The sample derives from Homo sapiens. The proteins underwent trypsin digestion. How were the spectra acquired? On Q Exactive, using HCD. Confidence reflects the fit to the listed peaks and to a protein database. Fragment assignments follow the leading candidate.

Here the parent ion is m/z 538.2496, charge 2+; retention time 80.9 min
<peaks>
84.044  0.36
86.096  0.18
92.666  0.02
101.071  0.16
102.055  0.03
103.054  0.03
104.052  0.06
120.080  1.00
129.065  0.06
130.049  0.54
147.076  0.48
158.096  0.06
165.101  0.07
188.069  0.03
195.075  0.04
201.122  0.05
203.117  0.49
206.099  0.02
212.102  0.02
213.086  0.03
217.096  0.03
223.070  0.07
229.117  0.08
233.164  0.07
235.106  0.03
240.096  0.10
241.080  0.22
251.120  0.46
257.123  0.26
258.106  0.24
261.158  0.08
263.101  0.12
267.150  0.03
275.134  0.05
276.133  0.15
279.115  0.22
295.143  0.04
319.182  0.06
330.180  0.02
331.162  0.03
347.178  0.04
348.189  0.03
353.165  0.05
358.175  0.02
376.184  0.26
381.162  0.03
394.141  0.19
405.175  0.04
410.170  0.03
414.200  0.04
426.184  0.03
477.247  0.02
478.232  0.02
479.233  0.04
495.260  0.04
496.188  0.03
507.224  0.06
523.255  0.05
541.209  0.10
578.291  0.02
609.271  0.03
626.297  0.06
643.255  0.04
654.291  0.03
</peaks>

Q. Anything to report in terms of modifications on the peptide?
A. No, none.

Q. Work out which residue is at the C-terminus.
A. Residue: glutamine (Q).

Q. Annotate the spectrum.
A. 147.076: y1 | 275.134: y2 | 279.115: b2 | 426.184: b3 | 541.209: b4 | 654.291: b5 | 129.065: y1-H2O | 130.049: y1-NH3 | 257.123: y2-H2O | 258.106: y2-NH3 | 405.175: y3-NH3 | 251.120: a2 | 626.297: a5 | 201.122: DL-CO internal | 229.117: DL internal | 233.164: LF-CO internal | 235.106: FD-CO internal | 261.158: LF internal | 263.101: FD internal | 276.133: FQ internal | 376.184: FDL internal | 394.141: MFD internal | 507.224: MFDL internal | 523.255: FDLF internal | 84.044: imm. Q-NH3 | 86.096: imm. L/I | 101.071: imm. Q | 104.052: imm. M | 120.080: imm. F

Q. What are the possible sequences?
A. FMFDLFQQ
ID confidence: 99%

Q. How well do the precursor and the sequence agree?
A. With a calculated m/z of 538.2495, the error comes to +0.2 ppm.

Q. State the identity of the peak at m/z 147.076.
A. m/z: 147.076 | Ion: y1 | Description: the last residue (Q), charge 1+

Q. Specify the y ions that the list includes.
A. y1 and y2.